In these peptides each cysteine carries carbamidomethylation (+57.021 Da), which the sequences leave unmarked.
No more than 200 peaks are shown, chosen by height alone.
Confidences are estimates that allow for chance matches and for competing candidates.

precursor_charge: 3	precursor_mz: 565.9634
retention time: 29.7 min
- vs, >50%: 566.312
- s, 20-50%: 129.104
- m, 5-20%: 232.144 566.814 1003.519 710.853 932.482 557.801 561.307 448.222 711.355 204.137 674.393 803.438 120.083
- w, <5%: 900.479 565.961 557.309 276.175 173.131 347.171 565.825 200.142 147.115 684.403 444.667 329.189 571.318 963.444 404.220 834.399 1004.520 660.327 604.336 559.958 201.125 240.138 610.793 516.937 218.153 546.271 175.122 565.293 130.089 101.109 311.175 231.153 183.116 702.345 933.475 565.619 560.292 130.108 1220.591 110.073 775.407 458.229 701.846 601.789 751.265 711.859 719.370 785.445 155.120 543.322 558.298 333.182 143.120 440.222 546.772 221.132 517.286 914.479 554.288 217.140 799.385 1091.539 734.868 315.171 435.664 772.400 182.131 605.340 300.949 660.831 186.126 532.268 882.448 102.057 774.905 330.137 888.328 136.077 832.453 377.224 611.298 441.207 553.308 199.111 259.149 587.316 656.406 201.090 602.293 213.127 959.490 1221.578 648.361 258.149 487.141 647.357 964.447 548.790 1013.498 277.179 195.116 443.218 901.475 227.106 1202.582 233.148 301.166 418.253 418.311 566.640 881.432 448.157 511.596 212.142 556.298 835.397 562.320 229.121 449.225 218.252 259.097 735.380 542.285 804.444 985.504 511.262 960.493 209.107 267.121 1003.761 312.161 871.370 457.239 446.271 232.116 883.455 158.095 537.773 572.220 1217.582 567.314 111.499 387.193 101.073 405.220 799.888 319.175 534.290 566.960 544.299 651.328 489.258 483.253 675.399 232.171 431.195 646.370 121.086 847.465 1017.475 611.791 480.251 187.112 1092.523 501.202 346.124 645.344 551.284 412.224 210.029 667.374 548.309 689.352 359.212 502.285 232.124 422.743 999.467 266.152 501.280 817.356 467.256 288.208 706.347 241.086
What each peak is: 101.109 -> immonium K, 102.057 -> immonium E, 120.083 -> immonium F, 121.086 -> immonium F isotope, 129.104 -> y1-H2O+, 130.089 -> y1-NH3+, 130.108 -> y1-H2O+ isotope, 147.115 -> y1+, 186.126 -> y2-H2O+, 187.112 -> y2-NH3+, 204.137 -> y2+, 259.149 -> b2-NH3+, 276.175 -> b2+, 277.179 -> b2+ isotope, 315.171 -> y3-H2O+, 333.182 -> y3+, 359.212 -> b3-H2O+, 377.224 -> b3+, 387.193 -> y4-NH3+, 404.220 -> y4+, 405.220 -> y4+ isotope, 422.743 -> b7-H2O++, 480.251 -> b8-H2O++, 489.258 -> b8++, 516.937 -> y14+++, 537.773 -> b9-H2O++, 546.271 -> y10++, 546.772 -> y10++ isotope, 559.958 -> parent-H2O+++, 560.292 -> parent-H2O+++ isotope, 565.961 -> parent+++, 587.316 -> y6-NH3+, 601.789 -> y11-H2O++, 602.293 -> y11-H2O++ isotope, 604.336 -> y6+, 605.340 -> y6+ isotope, 610.793 -> y11++, 611.298 -> y11++ isotope, 651.328 -> y12-H2O++, 660.327 -> y12++, 660.831 -> y12++ isotope, 701.846 -> y13-H2O++, 702.345 -> y7-NH3+, 710.853 -> y13++, 711.355 -> y13++ isotope, 711.859 -> y13++ 2nd isotope, 719.370 -> y7+, 774.905 -> y14++, 775.407 -> y14++ isotope, 834.399 -> y8+, 835.397 -> y8+ isotope, 959.490 -> b8-H2O+, 960.493 -> b8-H2O+ isotope, 963.444 -> y9+, 964.447 -> y9+ isotope, 1091.539 -> y10+, 1092.523 -> b9+, 1202.582 -> y11-H2O+, 1220.591 -> y11+
Proposed peptides:
1) FKTVEKEDDSLAEGK (near certain)
Mods: none | Chemical formula: C73H118N18O28 | Calculated monoisotopic mass: 1694.8363 Da | Precursor mass error: +18.9 ppm | Backbone bonds with an ion: 13 of 14 | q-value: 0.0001 | Measured neutral mass: 1694.868 Da

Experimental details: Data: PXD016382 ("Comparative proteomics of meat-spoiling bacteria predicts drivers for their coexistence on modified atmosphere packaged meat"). Conditions of this sample: material: bacterial cells; medium: meat simulation medium; time: exponential growth phase. Proteins were digested with trypsin. Fragmentation was carried out by HCD, with Q Exactive HF-X as the instrument.